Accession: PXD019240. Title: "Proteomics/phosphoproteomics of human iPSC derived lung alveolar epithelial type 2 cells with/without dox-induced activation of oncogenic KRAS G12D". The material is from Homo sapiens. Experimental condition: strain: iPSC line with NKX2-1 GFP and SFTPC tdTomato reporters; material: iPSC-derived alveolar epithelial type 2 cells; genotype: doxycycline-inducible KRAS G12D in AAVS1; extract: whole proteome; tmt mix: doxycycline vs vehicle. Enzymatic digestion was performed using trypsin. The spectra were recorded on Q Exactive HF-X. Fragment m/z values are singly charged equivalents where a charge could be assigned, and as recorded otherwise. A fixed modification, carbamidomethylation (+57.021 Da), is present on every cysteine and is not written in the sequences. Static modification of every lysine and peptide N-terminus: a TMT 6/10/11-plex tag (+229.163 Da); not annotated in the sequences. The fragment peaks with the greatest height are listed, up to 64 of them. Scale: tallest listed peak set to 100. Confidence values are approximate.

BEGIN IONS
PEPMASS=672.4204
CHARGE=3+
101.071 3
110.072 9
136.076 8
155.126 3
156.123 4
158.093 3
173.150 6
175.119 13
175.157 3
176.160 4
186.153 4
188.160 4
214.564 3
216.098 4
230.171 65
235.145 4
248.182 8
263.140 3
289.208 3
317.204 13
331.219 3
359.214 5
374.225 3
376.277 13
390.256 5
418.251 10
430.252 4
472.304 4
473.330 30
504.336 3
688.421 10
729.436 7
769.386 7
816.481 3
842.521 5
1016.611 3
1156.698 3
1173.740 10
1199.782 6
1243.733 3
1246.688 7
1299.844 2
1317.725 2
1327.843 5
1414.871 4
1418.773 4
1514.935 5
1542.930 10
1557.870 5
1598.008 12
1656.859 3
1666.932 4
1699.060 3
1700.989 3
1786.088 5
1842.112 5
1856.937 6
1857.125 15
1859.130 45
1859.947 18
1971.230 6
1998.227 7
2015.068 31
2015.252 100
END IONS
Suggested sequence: STPTLIKQSQPK
Est. probability: 0.99
Lower-ranked matches: none in contention
Elemental formula: C82[13C]12H162N19[15N]3O25
Calculated monoisotopic mass: 2014.2395 Da
Explained intensity: 54%
Bond coverage: 9 of 11
Species: Homo sapiens
Observed mass: 2014.239 Da
Peaks accounted for: 101.071 (immonium Q); 230.171 (cleaved tag); 289.208 (a1+); 317.204 (b1+); 376.277 (y1+); 390.256 (a2+); 418.251 (b2+); 473.330 (y2+); 688.421 (y4+); 729.436 (b5+); 816.481 (y5+); 842.521 (b6+); 1173.740 (y6+); 1199.782 (b7+); 1299.844 (a8+); 1327.843 (b8+); 1414.871 (b9+); 1514.935 (a10+); 1542.930 (b10+); 1598.008 (y10+); 1699.060 (y11+); 2015.252 (parent+)